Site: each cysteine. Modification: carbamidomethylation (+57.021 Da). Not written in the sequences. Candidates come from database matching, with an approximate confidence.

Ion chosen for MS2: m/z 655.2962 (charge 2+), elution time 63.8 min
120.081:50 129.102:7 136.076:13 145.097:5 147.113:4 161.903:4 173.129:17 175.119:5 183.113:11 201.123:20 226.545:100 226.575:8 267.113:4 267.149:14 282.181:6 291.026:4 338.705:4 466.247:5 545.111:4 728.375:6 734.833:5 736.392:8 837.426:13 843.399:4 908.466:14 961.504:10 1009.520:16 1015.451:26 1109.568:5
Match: FFGDDYVQYR (99%)
Modified residues: none
Mass error: +0.3 ppm
Cleavages seen: 5 of 9
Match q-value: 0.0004
Labelled peaks: 120.08 is imm F, 136.08 is imm Y, 175.12 is y1, 267.15 is a2, 466.25 is y3, 728.38 is y5, 843.40 is y6, 1015.45 is y8

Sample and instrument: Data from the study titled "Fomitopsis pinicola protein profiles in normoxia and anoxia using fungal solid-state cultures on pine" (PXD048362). Sample from Fomitopsis pinicola. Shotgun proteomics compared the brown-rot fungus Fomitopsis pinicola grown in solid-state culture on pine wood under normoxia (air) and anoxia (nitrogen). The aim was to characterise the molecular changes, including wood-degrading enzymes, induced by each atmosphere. The proteins were cleaved with trypsin. Spectra from Orbitrap Exploris 480.